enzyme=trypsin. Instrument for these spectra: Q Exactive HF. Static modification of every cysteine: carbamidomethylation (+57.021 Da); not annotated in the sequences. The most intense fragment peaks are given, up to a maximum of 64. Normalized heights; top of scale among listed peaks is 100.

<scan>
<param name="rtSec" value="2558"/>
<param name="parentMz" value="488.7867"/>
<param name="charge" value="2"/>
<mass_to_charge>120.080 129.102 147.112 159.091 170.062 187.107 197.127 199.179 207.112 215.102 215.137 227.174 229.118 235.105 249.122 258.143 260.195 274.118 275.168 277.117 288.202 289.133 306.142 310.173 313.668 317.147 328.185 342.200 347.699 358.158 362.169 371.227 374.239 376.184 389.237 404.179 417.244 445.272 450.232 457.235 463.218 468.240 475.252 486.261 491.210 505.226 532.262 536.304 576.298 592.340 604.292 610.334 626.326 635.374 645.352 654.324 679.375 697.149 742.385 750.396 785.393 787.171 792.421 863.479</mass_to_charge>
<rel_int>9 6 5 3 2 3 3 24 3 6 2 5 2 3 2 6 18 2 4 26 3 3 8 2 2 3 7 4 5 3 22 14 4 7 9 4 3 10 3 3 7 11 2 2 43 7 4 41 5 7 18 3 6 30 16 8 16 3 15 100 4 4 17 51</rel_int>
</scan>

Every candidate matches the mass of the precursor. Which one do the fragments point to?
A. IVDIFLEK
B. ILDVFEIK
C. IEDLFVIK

Select B (ILDVFEIK). The b and y ions that match come to 5 for A, 9 for B and 4 for C.

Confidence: very high
What each peak is: 120.080 imm F; 129.102 y(1)-H2O; 147.112 y(1); 187.107 int(DV-CO); 199.179 a(2); 215.102 int(DV); 227.174 b(2); 229.118 int(LD); 249.122 int(FE-CO); 260.195 y(2); 277.117 int(FE); 328.185 int(LDV); 342.200 b(3); 362.169 int(DVF); 371.227 y(3)-H2O; 376.184 int(VFE); 389.237 y(3); 475.252 int(LDVF); 491.210 int(DVFE); 536.304 y(4); 635.374 y(5); 750.396 y(6); 863.479 y(7)